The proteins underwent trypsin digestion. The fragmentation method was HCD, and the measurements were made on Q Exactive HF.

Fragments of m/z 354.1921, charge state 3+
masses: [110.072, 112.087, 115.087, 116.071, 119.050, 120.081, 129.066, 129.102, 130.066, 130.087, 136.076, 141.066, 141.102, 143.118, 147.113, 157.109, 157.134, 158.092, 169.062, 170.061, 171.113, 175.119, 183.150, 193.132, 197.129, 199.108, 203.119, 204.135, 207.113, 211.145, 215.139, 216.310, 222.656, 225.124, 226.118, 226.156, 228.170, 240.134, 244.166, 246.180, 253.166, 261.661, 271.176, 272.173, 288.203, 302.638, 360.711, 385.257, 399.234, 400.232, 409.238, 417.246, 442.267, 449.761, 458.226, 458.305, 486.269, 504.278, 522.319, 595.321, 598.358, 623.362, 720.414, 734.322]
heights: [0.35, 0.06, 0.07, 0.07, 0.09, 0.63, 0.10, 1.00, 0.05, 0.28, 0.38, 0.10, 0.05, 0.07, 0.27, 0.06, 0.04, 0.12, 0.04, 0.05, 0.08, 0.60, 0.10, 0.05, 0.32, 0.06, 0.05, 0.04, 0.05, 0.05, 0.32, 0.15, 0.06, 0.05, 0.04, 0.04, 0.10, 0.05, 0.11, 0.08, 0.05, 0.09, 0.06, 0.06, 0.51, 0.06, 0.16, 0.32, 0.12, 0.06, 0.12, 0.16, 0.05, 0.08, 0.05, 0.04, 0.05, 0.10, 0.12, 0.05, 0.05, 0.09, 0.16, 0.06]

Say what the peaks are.
ion	m/z
y1	175.119
y2	288.203
y3	417.246
y4	504.278
b2	228.170
b4	442.267
y1-H2O	157.109
y1-NH3	158.092
y2-NH3	271.176
y3-H2O	399.234
y4-H2O	486.269
b2-NH3	211.145
int. KVDD	458.226
immonium R-NH3	112.087

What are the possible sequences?
VKVDDSELR
Match probability: 99%
Likely also present: ELPPTHPIR (3+), giving y3 385.257, y4 522.319, y5 623.362, y6 720.414